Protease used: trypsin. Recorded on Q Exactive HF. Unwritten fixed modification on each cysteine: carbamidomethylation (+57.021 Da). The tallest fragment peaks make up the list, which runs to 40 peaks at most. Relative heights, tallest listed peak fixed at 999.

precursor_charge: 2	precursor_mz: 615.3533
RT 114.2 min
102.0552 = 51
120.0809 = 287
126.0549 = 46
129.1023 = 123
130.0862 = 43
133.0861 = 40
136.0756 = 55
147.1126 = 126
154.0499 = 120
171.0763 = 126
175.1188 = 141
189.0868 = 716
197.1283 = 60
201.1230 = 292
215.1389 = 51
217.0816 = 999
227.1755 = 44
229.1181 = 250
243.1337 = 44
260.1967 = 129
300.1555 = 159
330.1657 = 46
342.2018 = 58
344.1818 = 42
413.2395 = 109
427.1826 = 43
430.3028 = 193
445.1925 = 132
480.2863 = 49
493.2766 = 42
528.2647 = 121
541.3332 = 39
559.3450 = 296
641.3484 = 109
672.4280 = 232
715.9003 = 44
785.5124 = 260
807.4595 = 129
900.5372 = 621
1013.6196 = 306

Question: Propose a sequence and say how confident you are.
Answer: SEIDLIEGLLK
Confidence: 0.99

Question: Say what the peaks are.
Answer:
147.1126: y1
260.1967: y2
430.3028: y4
559.3450: y5
672.4280: y6
785.5124: y7
900.5372: y8
1013.6196: y9
217.0816: b2
330.1657: b3
445.1925: b4
129.1023: y1-H2O
130.0862: y1-NH3
541.3332: y5-H2O
427.1826: b4-H2O
189.0868: a2
201.1230: internal-ID-CO
215.1389: internal-EI-CO
227.1755: internal-LI
229.1181: internal-ID
243.1337: internal-EI
300.1555: internal-IEG
342.2018: internal-IDL
413.2395: internal-LIEG
102.0552: immonium E

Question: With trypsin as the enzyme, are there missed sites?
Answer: None.

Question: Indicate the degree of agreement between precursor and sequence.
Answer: By calculation the m/z is 615.3530, which means an error of +0.5 ppm.